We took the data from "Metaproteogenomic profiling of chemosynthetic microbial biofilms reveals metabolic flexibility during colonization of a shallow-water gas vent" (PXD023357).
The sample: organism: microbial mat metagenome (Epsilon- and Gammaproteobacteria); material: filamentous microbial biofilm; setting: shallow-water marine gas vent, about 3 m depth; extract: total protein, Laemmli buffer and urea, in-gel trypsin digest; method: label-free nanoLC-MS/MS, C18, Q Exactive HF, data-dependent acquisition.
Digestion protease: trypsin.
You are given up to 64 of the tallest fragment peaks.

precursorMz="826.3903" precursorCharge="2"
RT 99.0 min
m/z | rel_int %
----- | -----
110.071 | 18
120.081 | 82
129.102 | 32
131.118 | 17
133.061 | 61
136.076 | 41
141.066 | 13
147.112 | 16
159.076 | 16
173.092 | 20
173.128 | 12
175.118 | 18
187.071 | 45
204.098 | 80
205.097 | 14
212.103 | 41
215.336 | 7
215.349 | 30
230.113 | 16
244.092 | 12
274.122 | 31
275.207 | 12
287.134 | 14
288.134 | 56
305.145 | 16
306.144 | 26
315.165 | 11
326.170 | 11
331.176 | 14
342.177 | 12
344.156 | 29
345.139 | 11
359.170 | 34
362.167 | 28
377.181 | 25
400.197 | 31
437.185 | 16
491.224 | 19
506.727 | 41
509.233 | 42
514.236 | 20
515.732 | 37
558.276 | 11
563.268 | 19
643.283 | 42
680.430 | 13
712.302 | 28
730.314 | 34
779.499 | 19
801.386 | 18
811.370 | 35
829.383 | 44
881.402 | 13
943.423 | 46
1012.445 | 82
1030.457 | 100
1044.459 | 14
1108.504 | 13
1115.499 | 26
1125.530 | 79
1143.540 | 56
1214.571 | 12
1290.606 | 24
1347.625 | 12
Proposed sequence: VYHNESVNSIFGTAN - 0.99
Modified residues: none
Molecular formula: C72H106N20O25
Bonds covered: 12 of 14
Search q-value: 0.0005
Residues the ladder does not order: V1-H3
Assigned peaks: 133.061 = y1 +N; 204.098 = y2 +A; 305.145 = y3 +T; 362.167 = y4 +G; 509.233 = y5 +F; 400.197 = b3 +VYH; 514.236 = b4 +N; 643.283 = b5 +E; 730.314 = b6 +S; 829.383 = b7 +V; 943.423 = b8 +N; 1030.457 = b9 +S; 515.732 = b9++; 1143.540 = b10 +I; 1290.606 = b11 +F; 1347.625 = b12 +G; 187.071 = y2-NH3; 287.134 = y3-H2O; 344.156 = y4-H2O; 345.139 = y4-NH3; 491.224 = y5-H2O; 712.302 = b6-H2O; 811.370 = b7-H2O; 1012.445 = b9-H2O; 506.727 = b9-H2O++; 1125.530 = b10-H2O; 563.268 = b10-H2O++; 801.386 = a7; 141.066 = internal-GT-H2O; 159.076 = internal-GT; 173.092 = internal-TA; 205.097 = internal-FG; 212.103 = internal-GTA-H2O; 230.113 = internal-GTA; 244.092 = internal-NE; 288.134 = internal-FGT-H2O; 306.144 = internal-FGT; 315.165 = internal-NSI; 377.181 = internal-FGTA; 110.071 = imm(H); 120.081 = imm(F); 136.076 = imm(Y)